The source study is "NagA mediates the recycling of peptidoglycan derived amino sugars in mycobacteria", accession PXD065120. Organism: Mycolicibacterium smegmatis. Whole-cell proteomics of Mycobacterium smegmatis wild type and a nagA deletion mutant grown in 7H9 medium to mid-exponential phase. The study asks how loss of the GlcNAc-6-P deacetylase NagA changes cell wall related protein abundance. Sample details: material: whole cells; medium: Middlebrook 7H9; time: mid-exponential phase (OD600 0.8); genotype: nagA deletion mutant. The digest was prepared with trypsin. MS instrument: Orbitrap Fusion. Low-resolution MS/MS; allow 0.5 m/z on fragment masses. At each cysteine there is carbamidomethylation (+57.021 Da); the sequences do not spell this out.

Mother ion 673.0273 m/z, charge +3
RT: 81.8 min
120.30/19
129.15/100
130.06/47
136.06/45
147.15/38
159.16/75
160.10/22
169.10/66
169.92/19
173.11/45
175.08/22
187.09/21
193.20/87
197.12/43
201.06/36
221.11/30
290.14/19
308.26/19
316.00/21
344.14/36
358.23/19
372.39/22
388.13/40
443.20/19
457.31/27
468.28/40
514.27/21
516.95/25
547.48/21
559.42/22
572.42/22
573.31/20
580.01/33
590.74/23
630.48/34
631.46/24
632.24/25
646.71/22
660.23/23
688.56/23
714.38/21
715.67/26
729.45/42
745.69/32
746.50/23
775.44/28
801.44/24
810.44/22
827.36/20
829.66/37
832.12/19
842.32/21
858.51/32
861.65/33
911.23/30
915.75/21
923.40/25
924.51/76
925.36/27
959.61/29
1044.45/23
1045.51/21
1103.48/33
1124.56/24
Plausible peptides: {"VPVM(+15.99)IDSSKWEVIEAGLK": "99%"}
Modifications: oxidation on M4; Theoretical neutral mass: 2016.0602 Da; Mass error: -0.0 ppm; Intensity explained: 31%; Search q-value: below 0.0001; Protein: Methionine synthase (metH, A0QZX6); Protein positions: 440-457; Observed mass: 2016.060 Da
Peak assignments: 129.15 is y1-H2O, 159.16 is immonium W, 169.10 is a2, 197.12 is b2, 729.45 is y7, 388.13 is y4, 147.15 is y1, 630.48 is y6 or y11++, 861.65 is y15++, 858.51 is y8, 911.23 is y16++, 959.61 is y17++, 1044.45 is y9, 827.36 is b8-H2O, 443.20 is b4